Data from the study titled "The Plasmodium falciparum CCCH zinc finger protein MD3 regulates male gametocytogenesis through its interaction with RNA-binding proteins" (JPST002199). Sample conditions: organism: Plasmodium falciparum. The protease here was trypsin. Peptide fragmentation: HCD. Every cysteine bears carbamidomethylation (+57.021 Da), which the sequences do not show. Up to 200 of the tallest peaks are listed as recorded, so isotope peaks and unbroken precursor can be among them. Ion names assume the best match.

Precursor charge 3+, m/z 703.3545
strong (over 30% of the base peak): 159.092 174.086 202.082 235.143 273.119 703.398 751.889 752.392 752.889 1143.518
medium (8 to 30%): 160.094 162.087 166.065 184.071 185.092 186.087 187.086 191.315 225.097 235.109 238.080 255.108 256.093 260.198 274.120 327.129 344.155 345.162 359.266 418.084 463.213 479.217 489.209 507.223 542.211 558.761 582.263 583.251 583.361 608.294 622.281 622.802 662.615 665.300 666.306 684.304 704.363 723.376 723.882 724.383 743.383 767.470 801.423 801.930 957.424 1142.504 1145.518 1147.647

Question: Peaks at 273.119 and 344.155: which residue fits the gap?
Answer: Between the peaks lies a gap of 71.036, matching alanine (A), for which the residue mass is 71.037.

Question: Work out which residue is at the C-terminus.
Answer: K, lysine.

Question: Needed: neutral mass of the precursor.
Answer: Result 2107.042 Da; calc: (m/z − 1.00728) × 3.

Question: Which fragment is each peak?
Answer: 260.198 -> y2 +LK | 359.266 -> y3 +V | 583.361 -> y5 +SH | 767.470 -> y7 +AI | 723.376 -> y13(2+) | 751.889 -> y14(2+) +G | 801.423 -> y15(2+) +V | 202.082 -> b2 +NS | 273.119 -> b3 +A | 344.155 -> b4 +A | 507.223 -> b5 +Y | 743.383 -> y14-NH3(2+) | 184.071 -> b2-H2O | 255.108 -> b3-H2O | 256.093 -> b3-NH3 | 327.129 -> b4-NH3 | 489.209 -> b5-H2O | 174.086 -> a2 | 185.092 -> internal PS | 225.097 -> internal SH | 235.109 -> internal AY | 274.120 -> b3+i | 345.162 -> b4+i | 723.882 -> y13(2+)+i | 724.383 -> y13(2+)+2i | 752.392 -> y14(2+)+i | 752.889 -> y14(2+)+2i | 801.930 -> y15(2+)+i

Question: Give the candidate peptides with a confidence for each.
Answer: NSAAYVGPSNNEHAISHVLK
Confidence: 99%
Lower-ranked matches: -

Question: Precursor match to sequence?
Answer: theoretical_mz=703.3555; error=-1.4 ppm.

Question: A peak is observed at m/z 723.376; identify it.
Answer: mz=723.376; ion=y13(2+); description=the last 13 residues (PSNNEHAISHVLK), charge 2+

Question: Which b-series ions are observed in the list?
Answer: b2, b3, b4 and b5.